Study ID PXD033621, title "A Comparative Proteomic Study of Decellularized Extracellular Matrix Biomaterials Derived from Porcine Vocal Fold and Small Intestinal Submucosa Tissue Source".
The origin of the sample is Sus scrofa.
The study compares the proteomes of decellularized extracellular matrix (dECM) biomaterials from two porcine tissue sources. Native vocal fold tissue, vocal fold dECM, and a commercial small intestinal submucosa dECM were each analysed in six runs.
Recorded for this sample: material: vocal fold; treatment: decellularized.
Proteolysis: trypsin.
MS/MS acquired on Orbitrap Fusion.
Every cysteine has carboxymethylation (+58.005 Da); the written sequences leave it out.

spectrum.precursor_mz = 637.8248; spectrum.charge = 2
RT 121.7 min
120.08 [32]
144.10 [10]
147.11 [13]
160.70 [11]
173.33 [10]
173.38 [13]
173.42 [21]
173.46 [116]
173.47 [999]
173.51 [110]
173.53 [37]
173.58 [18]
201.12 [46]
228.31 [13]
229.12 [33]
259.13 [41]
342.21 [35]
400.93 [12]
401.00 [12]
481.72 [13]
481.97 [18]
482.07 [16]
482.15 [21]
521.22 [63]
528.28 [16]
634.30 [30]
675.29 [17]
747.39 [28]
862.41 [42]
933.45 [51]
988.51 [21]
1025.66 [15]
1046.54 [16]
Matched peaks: 521.22: y4, 634.30: y5 +I, 747.39: y6 +L, 862.41: y7 +D, 933.45: y8 +A, 1046.54: y9 +L, 229.12: b2 +DL, 342.21: b3 +L, 201.12: a2
Possible peptides:
1. DLLADLIGCQR | confident
Elemental formula: C53H91N15O19S
Calculated monoisotopic mass: 1273.6336 Da
Mass error: +1.1 ppm
Matched intensity: 18%
Bond coverage: 6 of 10
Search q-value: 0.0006
Precursor neutral mass: 1273.635 Da